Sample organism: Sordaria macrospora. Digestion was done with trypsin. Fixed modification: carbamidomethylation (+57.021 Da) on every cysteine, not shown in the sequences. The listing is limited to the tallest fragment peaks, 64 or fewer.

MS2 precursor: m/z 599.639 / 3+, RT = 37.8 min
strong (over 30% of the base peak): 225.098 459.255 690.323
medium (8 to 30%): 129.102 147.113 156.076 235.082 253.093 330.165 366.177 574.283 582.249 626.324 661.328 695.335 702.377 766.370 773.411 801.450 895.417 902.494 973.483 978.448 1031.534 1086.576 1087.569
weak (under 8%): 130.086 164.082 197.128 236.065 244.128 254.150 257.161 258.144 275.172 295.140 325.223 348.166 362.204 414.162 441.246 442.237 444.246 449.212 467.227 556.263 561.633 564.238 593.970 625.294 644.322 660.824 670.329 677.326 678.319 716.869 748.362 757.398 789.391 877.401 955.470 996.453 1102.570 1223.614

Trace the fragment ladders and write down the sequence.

Precursor m/z = 599.639, charge = 3+, neutral mass = 1795.895 Da.

y series, C-terminal residue first, counted from water plus a proton (19.018):
y1 147.113: +128.095 = K
y2 275.172: +128.059 = Q
y3 362.204: +87.032 = S
y4 459.255: +97.051 = P
y5 574.283: +115.028 = D
y6 702.377: +128.094 = K
y7 801.450: +99.073 = V
y8 902.494: +101.044 = T
y9 1031.534: +129.040 = E
y10 1102.570: +71.036 = A
MH+ minus the last y ion: 694.33 = a gap of unknown composition

b ladder, read from the N-terminal end, beginning with a proton (1.007):
b2 253.093: +252.086 = possibly D + H
b3 366.177: +113.084 = L/I
b4 467.227: +101.050 = T
b5 582.249: +115.022 = D
b6 695.335: +113.086 = L/I
b7 766.370: +71.035 = A
b8 895.417: +129.047 = E
b9 996.453: +101.036 = T
b11 1223.614: +227.161 = possibly K + V

Partial sequence: <gap 252.086>LTDLAETVKDPSQK. Read L as L or I.

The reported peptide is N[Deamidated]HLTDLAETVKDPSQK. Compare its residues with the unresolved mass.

252.086: N[Deamidated]H, 252.086 by calculation
The whole peptide comes to 1795.895 Da, against 1795.895 measured.

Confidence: high
Peaks accounted for: y1-H2O+ = 129.10; y1-NH3+ = 130.09; y1+ = 147.11; a2+ = 225.10; b2-H2O+ = 235.08; b2-NH3+ = 236.07; internal KD = 244.13; b2+ = 253.09; y2-H2O+ = 257.16; y2-NH3+ = 258.14; y2+ = 275.17; internal LTD = 330.17; b6++ = 348.17; y3+ = 362.20; b3+ = 366.18; y4-H2O+ = 441.25; internal TVKD = 444.25; b4-H2O+ = 449.21; y4+ = 459.26; b4+ = 467.23; b5-H2O+ = 564.24; y5+ = 574.28; b5+ = 582.25; precursor-NH3+++ = 593.97; b12-H2O++ = 660.82; b6-H2O+ = 677.33; b6+ = 695.34; y6+ = 702.38; b7-H2O+ = 748.36; b7+ = 766.37; y7+ = 801.45; b8-H2O+ = 877.40; b8+ = 895.42; y8+ = 902.49; b9-H2O+ = 978.45; b9+ = 996.45; y9+ = 1031.53; y10+ = 1102.57; b11+ = 1223.61